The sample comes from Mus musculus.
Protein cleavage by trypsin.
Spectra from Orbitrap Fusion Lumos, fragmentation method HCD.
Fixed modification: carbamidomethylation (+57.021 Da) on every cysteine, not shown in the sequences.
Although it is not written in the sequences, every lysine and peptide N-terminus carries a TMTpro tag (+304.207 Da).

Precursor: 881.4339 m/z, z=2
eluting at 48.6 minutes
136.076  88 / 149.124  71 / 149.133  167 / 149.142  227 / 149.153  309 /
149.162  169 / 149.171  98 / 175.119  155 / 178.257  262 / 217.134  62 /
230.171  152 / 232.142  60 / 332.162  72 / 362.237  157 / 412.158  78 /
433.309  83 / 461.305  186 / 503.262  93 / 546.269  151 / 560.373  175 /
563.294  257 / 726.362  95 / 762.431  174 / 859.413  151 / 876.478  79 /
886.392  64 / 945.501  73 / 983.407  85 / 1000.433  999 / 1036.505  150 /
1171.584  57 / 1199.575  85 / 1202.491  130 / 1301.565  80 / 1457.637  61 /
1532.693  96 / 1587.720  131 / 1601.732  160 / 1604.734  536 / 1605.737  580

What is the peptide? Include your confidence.
GVVSDNCYPFSGR, 99%

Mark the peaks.
175.119  y(1)
232.142  y(2)
563.294  y(5)
726.362  y(6)
886.392  y(7)
1000.433  y(8)
1202.491  y(10)
1301.565  y(11)
362.237  b(1)
461.305  b(2)
560.373  b(3)
762.431  b(5)
876.478  b(6)
1036.505  b(7)
1199.575  b(8)
546.269  y(5)-NH3
983.407  y(8)-NH3
433.309  a(2)
1171.584  a(8)
332.162  PFS internal
136.076  Imm-Y

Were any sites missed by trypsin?
No missed cleavages.

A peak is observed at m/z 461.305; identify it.
That peak, m/z 461.305, is b(2): the first 2 residues (GV), charge 1+.